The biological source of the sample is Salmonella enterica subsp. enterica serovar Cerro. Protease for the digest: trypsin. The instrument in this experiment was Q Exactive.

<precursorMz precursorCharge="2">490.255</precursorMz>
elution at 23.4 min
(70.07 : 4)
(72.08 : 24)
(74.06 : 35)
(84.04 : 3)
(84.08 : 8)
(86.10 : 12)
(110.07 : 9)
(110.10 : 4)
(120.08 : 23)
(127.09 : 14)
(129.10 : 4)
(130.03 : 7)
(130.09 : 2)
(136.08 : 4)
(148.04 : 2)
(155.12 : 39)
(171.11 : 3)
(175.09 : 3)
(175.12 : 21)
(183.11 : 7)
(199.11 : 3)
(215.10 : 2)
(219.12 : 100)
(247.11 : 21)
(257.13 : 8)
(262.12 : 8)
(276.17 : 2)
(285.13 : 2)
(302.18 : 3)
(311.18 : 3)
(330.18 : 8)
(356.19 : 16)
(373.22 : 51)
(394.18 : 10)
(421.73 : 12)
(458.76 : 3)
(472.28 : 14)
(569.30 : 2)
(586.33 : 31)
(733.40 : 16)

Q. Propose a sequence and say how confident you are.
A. M[+15.9949]VFNVPTR (99%)

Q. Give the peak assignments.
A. immonium P 70.07, immonium V 72.08, immonium T 74.06, immonium F 120.08, internal-PT-CO 171.11, y1+ 175.12, b2-CH4SO+ 183.11, internal-PT 199.11, a2+ 219.12, b2+ 247.11, internal-FN 262.12, y2+ 276.17, b3-CH4SO+ 330.18, y3-NH3+ 356.19, y3+ 373.22, b3+ 394.18, y4+ 472.28, y5-NH3+ 569.30, y5+ 586.33, y6+ 733.40

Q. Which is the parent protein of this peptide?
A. Probable cytosol aminopeptidase (pepA, Q8ZK29, Salmonella typhimurium), residues 157 to 164 (other genes whose proteins hold it: 4).

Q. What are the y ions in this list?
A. y1, y2, y3, y4, y5 and y6.

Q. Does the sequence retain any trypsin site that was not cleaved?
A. Zero.

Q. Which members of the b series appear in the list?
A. b2 and b3.